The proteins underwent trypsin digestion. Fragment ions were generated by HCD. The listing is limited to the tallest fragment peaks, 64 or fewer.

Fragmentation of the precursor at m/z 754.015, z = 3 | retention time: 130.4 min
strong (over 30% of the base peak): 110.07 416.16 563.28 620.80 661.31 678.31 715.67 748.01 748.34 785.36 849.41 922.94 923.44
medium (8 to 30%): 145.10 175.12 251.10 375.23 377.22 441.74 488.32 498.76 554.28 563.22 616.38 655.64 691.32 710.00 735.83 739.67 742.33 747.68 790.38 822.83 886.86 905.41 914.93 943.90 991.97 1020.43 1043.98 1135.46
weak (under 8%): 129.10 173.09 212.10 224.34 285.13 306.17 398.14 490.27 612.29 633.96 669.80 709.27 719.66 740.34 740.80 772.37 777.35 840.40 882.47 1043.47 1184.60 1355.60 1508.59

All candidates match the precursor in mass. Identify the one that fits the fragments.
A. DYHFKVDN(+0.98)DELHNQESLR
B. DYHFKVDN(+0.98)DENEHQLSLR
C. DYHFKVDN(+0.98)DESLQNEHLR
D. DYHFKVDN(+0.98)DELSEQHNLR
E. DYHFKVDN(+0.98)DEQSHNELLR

B, namely DYHFKVDN(+0.98)DENEHQLSLR. The matched b and y ions number 19 for A, 24 for B, 18 for C, 18 for D and 18 for E.

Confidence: 99%
Fragment assignments: prec-NH3(3+) (748.34); y16(3+) (661.31); b3 (416.16); y15(2+) isotope (923.44); y17(3+) (715.67); prec-H2O(3+) (748.01); y13(2+) (785.36); y15(2+) (922.94); Imm-H (110.07); y14(2+) (849.41); y10(2+) (620.80); y11(2+) (678.31); y9(2+) (563.28); y6(2+) (377.22); y5 (616.38); y12(2+) (735.83); y4 (488.32); b4 (563.22); b7 (905.41); y1 (175.12); y8(2+) (498.76); y3 (375.23); b13(2+) (822.83); b14(2+) (886.86); b8 (1020.43); b5 (691.32); y9-H2O(2+) (554.28); y7(2+) (441.74); a2 (251.10); b9 (1135.46); b6 (790.38); y11-NH3(2+) (669.80); y14-H2O(2+) (840.40); b3-H2O (398.14); int. HF (285.13); int. FKVD (490.27); y10-NH3(2+) (612.29); b6-H2O (772.37); y7 (882.47)